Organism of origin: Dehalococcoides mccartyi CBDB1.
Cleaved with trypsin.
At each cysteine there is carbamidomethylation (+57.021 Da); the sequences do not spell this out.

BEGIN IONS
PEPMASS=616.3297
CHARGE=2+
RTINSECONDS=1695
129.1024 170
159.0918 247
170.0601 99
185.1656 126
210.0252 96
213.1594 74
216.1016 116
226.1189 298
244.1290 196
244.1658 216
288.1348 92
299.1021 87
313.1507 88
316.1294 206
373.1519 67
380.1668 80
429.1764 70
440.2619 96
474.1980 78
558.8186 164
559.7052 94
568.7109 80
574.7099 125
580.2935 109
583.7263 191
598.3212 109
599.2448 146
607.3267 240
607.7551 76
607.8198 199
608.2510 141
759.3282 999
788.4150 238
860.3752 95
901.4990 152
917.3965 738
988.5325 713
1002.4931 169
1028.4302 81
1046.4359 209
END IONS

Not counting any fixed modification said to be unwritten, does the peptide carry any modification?
Nope.

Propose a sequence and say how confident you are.
- DKSINELSTPK [99%]

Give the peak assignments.
244.17 (y2), 788.42 (y7), 901.50 (y8), 988.53 (y9), 558.82 (y10++), 244.13 (b2), 129.10 (y1-H2O), 226.12 (b2-H2O), 313.15 (b3-H2O), 607.33 (parent-H2O++), 607.82 (parent-NH3++)

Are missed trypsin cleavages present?
Cleavage was missed after K2, for a total of 1.

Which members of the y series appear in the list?
y2, y7, y8, y9 and y10.

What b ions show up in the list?
b2.

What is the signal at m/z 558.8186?
The m/z 558.8186 peak is y10++, meaning the last 10 residues (KSINELSTPK), charge 2+.